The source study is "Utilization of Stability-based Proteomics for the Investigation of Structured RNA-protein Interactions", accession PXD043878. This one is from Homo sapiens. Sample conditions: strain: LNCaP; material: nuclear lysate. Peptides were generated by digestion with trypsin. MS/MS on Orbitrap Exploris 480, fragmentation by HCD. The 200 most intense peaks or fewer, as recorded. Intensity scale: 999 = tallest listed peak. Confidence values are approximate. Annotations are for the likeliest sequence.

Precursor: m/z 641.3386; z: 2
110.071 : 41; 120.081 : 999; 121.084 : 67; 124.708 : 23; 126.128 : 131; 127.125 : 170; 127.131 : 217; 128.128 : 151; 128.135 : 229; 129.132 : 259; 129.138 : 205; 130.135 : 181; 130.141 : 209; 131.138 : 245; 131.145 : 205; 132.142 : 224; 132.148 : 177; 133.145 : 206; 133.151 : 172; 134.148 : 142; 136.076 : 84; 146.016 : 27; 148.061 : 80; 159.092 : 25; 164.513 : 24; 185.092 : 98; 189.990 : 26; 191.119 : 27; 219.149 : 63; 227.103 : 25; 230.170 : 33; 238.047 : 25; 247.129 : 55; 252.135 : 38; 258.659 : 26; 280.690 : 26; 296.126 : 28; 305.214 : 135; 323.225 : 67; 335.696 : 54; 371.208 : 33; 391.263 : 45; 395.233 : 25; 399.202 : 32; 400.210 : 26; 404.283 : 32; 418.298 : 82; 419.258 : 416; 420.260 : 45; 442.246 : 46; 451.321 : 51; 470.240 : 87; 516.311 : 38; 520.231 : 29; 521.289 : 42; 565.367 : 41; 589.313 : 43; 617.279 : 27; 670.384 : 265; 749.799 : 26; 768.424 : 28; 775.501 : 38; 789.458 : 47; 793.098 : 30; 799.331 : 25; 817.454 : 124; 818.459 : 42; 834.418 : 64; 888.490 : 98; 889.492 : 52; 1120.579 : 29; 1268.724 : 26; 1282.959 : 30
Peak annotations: 120.08: F immonium, 121.08: F immonium isotope, 126.13: reporter ion, 127.13: reporter ion, 127.13: reporter ion, 128.13: reporter ion, 128.14: reporter ion, 129.13: reporter ion, 129.14: reporter ion, 130.14: reporter ion, 130.14: reporter ion, 131.14: reporter ion, 131.15: reporter ion, 132.14: reporter ion, 132.15: reporter ion, 133.15: reporter ion, 133.15: reporter ion, 134.15: reporter ion, 148.06: y1, 247.13: y2, 252.14: PPG internal, 305.21: intact tag, 391.26: a1, 399.20: PPGF internal, 419.26: b1, 420.26: b1 isotope, 470.24: PPGFA internal, 516.31: b2, 670.38: b4, 789.46: a5, 817.45: b5, 818.46: b5 isotope, 888.49: b6, 889.49: b6 isotope
ID: [+304.2071]-NPPGFAFVE
P(correct): 99%
Formula: C55[13C]7H89N11[15N]2O16 | Monoisotopic mass: 1280.6726 Da | Error: -7.7 ppm | Share of listed intensity explained: 79% | Observed mass: 1280.663 Da | Peptide ends: one end was not made by the enzyme | Order taken from the database: P3-G4